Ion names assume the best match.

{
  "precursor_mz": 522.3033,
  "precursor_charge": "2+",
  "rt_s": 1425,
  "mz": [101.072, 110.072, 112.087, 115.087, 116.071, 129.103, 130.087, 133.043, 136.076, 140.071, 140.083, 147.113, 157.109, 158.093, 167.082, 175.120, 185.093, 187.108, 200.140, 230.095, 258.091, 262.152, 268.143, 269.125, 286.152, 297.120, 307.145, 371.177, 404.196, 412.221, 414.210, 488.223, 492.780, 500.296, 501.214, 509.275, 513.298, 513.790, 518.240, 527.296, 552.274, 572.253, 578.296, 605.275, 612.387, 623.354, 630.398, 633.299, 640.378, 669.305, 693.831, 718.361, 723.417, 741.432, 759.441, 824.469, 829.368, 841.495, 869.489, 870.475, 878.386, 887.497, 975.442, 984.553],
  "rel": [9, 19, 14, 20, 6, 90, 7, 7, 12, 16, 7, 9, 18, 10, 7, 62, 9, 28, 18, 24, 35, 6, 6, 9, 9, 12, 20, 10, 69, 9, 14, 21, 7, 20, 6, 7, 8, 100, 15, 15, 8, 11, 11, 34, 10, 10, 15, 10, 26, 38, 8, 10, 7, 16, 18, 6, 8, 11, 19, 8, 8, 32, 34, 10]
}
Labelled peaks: [(175.120, "y1"), (630.398, "y5"), (759.441, "y6"), (887.497, "y7"), (414.210, "b3"), (527.296, "b4"), (640.378, "b5"), (741.432, "b6"), (869.489, "b7"), (157.109, "y1-H2O"), (158.093, "y1-NH3"), (286.152, "y2-NH3"), (612.387, "y5-H2O"), (870.475, "y7-NH3"), (268.143, "b2-NH3"), (623.354, "b5-NH3"), (723.417, "b6-H2O"), (841.495, "a7"), (513.298, "p-H2O^2+"), (513.790, "p-NH3^2+"), (101.072, "imm(Q)"), (112.087, "imm(R-NH3)")]
Best hit: RQELLTQR (very strong)
Modified residues: none | Chemical formula: C43H78N16O14 | Intensity explained: 38% | Species: Rattus norvegicus | Order not fixed by the main ion series: none

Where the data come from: The study covers Mus musculus and Rattus norvegicus. Proteins were cut into peptides with trypsin. Acquired with HCD fragmentation.